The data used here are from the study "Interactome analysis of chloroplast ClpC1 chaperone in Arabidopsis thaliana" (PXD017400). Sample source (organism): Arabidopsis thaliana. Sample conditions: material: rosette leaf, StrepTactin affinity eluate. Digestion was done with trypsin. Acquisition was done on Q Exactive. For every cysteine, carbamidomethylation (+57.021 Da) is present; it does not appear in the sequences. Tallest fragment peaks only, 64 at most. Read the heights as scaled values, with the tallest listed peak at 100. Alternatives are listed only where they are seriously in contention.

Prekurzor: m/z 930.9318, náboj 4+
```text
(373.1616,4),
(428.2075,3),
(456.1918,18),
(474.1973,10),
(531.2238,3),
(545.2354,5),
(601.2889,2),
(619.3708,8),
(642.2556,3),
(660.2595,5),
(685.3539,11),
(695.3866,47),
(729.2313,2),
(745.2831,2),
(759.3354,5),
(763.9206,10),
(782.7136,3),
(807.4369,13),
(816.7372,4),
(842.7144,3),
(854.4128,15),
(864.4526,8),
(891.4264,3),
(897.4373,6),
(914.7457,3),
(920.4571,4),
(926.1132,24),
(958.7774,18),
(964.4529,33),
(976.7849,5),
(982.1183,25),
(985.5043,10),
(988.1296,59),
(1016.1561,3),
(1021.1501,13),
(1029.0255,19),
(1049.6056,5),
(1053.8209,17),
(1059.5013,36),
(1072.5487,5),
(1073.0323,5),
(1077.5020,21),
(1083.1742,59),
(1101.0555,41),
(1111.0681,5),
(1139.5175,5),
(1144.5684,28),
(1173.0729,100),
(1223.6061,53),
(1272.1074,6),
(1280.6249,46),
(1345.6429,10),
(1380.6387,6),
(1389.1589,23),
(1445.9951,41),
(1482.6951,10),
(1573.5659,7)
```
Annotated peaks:
y5+ 619.3708
y9+ 1049.6056
y12++ 695.3866
y13++ 763.9206
y14++ 807.4369
y15++ 864.4526
y17++ 985.5043
y18++ 1029.0255
y19++ 1072.5487
y20++ 1101.0555
y21++ 1144.5684
y22++ 1173.0729
y23++ 1223.6061
y24++ 1280.6249
y26+++ 926.1132
y27+++ 964.4529
y28+++ 988.1296
y29+++ 1021.1501
y30+++ 1059.5013
y31+++ 1083.1742
b4+ 474.1973
b5+ 545.2354
b6+ 660.2595
b7+ 759.3354
y24-NH3++ 1272.1074
b4-H2O+ 456.1918
b6-H2O+ 642.2556
Leading candidate: [+42.0106]-SASWADVADSENTGSGSSNQNSHPSRPAYVPPHLR (99%)
PTMs: acetylation on the N-terminus | Precursor error: +0.9 ppm | Matched intensity: 71% | Bonds covered: 20 of 34 | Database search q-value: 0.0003 | Measured neutral mass: 3719.698 Da | Order not shown by the fragments: S1-W4, S10-E11, N19-Q20, P24-R26, P27-V30, P31-R35